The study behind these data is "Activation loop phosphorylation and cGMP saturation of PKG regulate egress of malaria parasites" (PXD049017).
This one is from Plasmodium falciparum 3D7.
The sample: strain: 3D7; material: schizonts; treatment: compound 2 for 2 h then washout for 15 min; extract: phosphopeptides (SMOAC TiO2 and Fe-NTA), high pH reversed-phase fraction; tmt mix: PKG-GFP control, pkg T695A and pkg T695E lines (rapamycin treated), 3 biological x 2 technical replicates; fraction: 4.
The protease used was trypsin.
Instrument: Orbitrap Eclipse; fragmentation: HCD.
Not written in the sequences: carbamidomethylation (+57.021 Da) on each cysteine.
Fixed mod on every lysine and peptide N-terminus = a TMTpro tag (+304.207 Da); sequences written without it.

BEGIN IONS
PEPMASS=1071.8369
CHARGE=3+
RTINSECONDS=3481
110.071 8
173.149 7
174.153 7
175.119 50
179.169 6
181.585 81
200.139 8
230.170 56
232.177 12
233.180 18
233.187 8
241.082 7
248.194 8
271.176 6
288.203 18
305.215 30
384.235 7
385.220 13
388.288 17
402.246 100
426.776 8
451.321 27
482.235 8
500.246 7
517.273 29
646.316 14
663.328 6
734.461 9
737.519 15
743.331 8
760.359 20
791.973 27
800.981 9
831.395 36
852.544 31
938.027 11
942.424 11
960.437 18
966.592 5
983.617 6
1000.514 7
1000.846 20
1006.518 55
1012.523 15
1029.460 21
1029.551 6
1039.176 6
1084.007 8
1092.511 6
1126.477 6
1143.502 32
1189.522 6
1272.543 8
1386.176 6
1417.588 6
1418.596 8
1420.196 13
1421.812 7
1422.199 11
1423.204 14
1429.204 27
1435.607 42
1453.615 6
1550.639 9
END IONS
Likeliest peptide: KDNKS[Phospho]DYENS[Phospho]EANEDNIR [99%]
Calculated mass: 3212.4846 Da | Precursor mass error: +1.3 ppm | Intensity explained: 53% | Bond coverage: 11 of 17 | Taxon: Plasmodium falciparum | Observed mass: 3212.489 Da | Order not shown by the fragments: K4-S10
Matched peaks:
175.119: y1
271.176: y2-NH3
288.203: y2
305.215: cleaved tag
384.235: y3-H2O
385.220: y3-NH3
402.246: y3
426.776: b2++
500.246: y4-NH3
517.273: y4
646.316: y5
734.461: b5-H3PO4++
737.519: b1
743.331: y6-NH3
760.359: y6
791.973: b6-H3PO4++
831.395: y7
852.544: b2
938.027: b8-H3PO4++
942.424: y8-H2O
960.437: y8
966.592: b3
1029.460: y9-H3PO4
1039.176: p-H3PO4+++
1143.502: y10-H3PO4
1272.543: y11-H3PO4
1435.607: y12-H3PO4
1550.639: y13-H3PO4